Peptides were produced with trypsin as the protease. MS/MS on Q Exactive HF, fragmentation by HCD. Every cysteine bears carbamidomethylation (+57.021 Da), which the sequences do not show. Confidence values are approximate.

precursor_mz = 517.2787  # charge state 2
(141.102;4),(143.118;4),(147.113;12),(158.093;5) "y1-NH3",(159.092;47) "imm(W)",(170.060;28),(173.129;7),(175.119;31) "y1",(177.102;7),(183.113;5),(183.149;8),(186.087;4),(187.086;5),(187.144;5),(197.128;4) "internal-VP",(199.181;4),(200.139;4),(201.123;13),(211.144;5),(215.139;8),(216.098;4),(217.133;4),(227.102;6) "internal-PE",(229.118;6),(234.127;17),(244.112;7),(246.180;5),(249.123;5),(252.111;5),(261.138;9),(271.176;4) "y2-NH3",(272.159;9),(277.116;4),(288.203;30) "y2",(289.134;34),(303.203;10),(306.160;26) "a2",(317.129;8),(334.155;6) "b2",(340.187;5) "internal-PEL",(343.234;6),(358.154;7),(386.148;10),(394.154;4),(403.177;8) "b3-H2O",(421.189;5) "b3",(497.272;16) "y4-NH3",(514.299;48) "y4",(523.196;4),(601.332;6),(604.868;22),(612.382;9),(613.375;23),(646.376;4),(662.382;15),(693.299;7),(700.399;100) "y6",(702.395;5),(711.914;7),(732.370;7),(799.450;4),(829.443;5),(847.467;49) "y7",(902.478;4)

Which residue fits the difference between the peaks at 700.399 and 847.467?
A gap of 147.068 fits phenylalanine (F), residue mass 147.068.

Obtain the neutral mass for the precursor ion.
It comes to 1032.543 Da, via (m/z − 1.00728) × 2.

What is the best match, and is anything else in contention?
WFSVPELR
Confidence: 0.99
Other contenders: none

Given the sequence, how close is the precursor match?
m/z (calc) = 517.2769; error = +3.5 ppm.

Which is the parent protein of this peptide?
AT3g61540/F2A19_140 (F2A19.140, Q9M314), residues 74 to 81; number of other genes with the same peptide: 5.

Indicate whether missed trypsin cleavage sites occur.
No, none.